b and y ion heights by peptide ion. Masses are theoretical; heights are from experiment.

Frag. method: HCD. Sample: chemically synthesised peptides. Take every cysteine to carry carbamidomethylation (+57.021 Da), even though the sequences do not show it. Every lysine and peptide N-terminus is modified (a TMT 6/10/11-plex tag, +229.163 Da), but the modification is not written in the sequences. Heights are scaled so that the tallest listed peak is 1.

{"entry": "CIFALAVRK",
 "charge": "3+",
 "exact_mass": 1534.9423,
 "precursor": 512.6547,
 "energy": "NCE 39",
 "mz": [266.692, 316.226, 351.745, 376.276, 390.201, 408.287, 443.805, 503.285, 517.340, 532.377, 573.882, 580.844, 631.445, 650.353, 702.482, 721.390, 815.566, 834.474, 886.604, 905.512, 1004.580, 1033.672, 1146.756],
 "height": [0.04, 0.07, 0.10, 0.84, 0.48, 0.06, 0.10, 0.66, 0.28, 0.05, 0.44, 0.19, 0.03, 0.48, 0.07, 1.00, 0.05, 0.32, 0.07, 0.19, 0.04, 0.08, 0.03],
 "ann": ["y2(2+)", "y3(2+)", "y4(2+)", "y1", "b1", "y5(2+)", "y6(2+)", "b2", "y7(2+)", "y2", "y8(2+)", "b8(2+)", "y3", "b3", "y4", "b4", "y5", "b5", "y6", "b6", "b7", "y7", "y8"]}

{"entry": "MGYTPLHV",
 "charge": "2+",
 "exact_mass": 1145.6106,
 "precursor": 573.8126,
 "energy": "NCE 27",
 "mz": [255.145, 361.211, 368.229, 465.282, 515.273, 581.295, 682.343, 779.396, 786.414, 892.480],
 "height": [0.90, 0.03, 0.02, 0.15, 1.00, 0.06, 0.29, 0.01, 0.01, 0.92],
 "ann": ["y2", "b1", "y3", "y4", "b7(2+)", "b3", "b4", "b5", "y7", "b6"]}

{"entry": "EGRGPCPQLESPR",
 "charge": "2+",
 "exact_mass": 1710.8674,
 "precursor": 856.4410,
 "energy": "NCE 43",
 "mz": [175.119, 272.172, 359.213, 416.234, 443.724, 488.246, 492.250, 556.279, 572.335, 612.821, 629.357, 677.338, 720.859, 726.410, 729.389, 826.442, 1083.525, 1111.552, 1140.547, 1224.636, 1353.669],
 "height": [0.55, 0.41, 1.00, 0.14, 0.06, 0.09, 0.08, 0.45, 0.25, 0.13, 0.03, 0.48, 0.07, 0.03, 0.04, 0.34, 0.14, 0.05, 0.23, 0.04, 0.08],
 "ann": ["y1", "y2", "b1", "b2", "b6(2+)", "y4", "b7(2+)", "b8(2+)", "b3", "b9(2+)", "b4", "y12(2+)", "b11(2+)", "b5", "y6", "y7", "y9", "b8", "y10", "b9", "y12"]}

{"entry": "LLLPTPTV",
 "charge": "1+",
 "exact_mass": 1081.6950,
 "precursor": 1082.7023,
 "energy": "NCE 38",
 "mz": [219.134, 316.187, 343.254, 417.234, 456.338, 514.287, 569.422, 666.475],
 "height": [0.07, 0.24, 0.86, 0.02, 1.00, 0.01, 0.32, 0.01],
 "ann": ["y2", "y3", "b1", "y4", "b2", "y5", "b3", "b4"]}

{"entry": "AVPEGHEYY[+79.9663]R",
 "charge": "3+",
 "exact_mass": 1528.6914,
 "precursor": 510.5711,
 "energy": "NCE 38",
 "mz": [175.119, 301.207, 400.276, 410.729, 418.149, 424.160, 452.671, 475.251, 497.328, 517.192, 556.782, 565.719, 581.212, 615.253, 626.371, 678.297, 683.393, 710.255, 847.313, 904.335, 1033.377, 1130.430],
 "height": [0.12, 0.28, 1.00, 0.16, 0.09, 0.35, 0.17, 0.12, 0.02, 0.01, 0.02, 0.14, 0.51, 0.01, 0.29, 0.02, 0.56, 0.33, 0.06, 0.10, 0.02, 0.03],
 "ann": ["y1", "b1", "b2", "b6(2+)", "y2", "y5(2+)", "y6(2+)", "b7(2+)", "b3", "y7(2+)", "b8(2+)", "y8(2+)", "y3", "y9(2+)", "b4", "b9(2+)", "b5", "y4", "y5", "y6", "y7", "y8"]}

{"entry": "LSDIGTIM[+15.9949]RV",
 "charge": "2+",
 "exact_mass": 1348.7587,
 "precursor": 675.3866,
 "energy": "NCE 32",
 "mz": [343.254, 545.313, 616.847, 805.460, 816.466],
 "height": [0.33, 1.00, 0.17, 0.33, 0.17],
 "ann": ["b1", "b3", "b9(2+)", "y7", "b6"]}

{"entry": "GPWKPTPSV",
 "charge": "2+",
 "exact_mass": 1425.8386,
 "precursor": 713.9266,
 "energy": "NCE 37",
 "mz": [205.118, 287.192, 302.171, 384.244, 403.219, 464.294, 500.271, 512.821, 563.345, 570.324, 570.834, 611.871, 655.387, 857.529, 927.582, 1125.682, 1140.661],
 "height": [0.06, 0.33, 0.50, 0.03, 0.04, 1.00, 0.08, 0.08, 0.86, 0.18, 0.03, 0.02, 0.24, 0.11, 0.19, 0.07, 0.10],
 "ann": ["y2", "b1", "y3", "b2", "y4", "b4(2+)", "y5", "b5(2+)", "b6(2+)", "b3", "y8(2+)", "b7(2+)", "b8(2+)", "y6", "b4", "b6", "y8"]}

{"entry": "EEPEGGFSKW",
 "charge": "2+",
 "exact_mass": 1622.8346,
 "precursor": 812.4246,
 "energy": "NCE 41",
 "mz": [205.097, 359.213, 488.255, 562.355, 585.308, 649.387, 714.351, 771.372, 796.456, 828.394, 853.477, 910.498, 975.462, 1039.541, 1062.494, 1136.594, 1265.636],
 "height": [0.03, 1.00, 0.92, 0.22, 0.10, 0.32, 0.23, 0.12, 0.11, 0.25, 0.13, 0.33, 0.17, 0.09, 0.10, 0.35, 0.08],
 "ann": ["y1", "b1", "b2", "y2", "b3", "y3", "b4", "b5", "y4", "b6", "y5", "y6", "b7", "y7", "b8", "y8", "y9"]}

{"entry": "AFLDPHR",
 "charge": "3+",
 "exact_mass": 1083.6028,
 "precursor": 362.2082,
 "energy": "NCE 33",
 "mz": [156.593, 175.119, 205.119, 262.632, 301.207, 312.178, 409.231, 448.276, 524.258, 561.360, 676.387],
 "height": [0.11, 0.50, 0.79, 0.01, 0.57, 0.81, 0.75, 1.00, 0.04, 0.21, 0.41],
 "ann": ["y2(2+)", "y1", "y3(2+)", "y4(2+)", "b1", "y2", "y3", "b2", "y4", "b3", "b4"]}

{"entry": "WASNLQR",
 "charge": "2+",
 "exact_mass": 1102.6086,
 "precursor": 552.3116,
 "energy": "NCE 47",
 "mz": [175.119, 303.178, 416.250, 487.287, 530.305, 574.319, 617.337, 688.374, 801.446],
 "height": [1.00, 0.12, 0.34, 0.28, 0.03, 0.28, 0.05, 0.45, 0.03],
 "ann": ["y1", "y2", "b1", "b2", "y4", "b3", "y5", "y6", "b5"]}

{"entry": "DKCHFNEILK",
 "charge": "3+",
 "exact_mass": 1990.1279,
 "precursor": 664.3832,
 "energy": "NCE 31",
 "mz": [345.197, 351.731, 376.276, 431.746, 489.360, 500.276, 565.332, 573.810, 602.444, 630.832, 695.353, 731.486, 751.895, 808.437, 823.976, 845.529, 992.598, 999.545],
 "height": [0.38, 0.07, 0.69, 0.16, 0.83, 0.98, 0.07, 0.88, 0.52, 0.69, 1.00, 0.36, 0.78, 0.38, 0.40, 0.71, 0.40, 0.09],
 "ann": ["b1", "b2(2+)", "y1", "b3(2+)", "y2", "b4(2+)", "y7(2+)", "b5(2+)", "y3", "b6(2+)", "b7(2+)", "y4", "b8(2+)", "b9(2+)", "y9(2+)", "y5", "y6", "b4"]}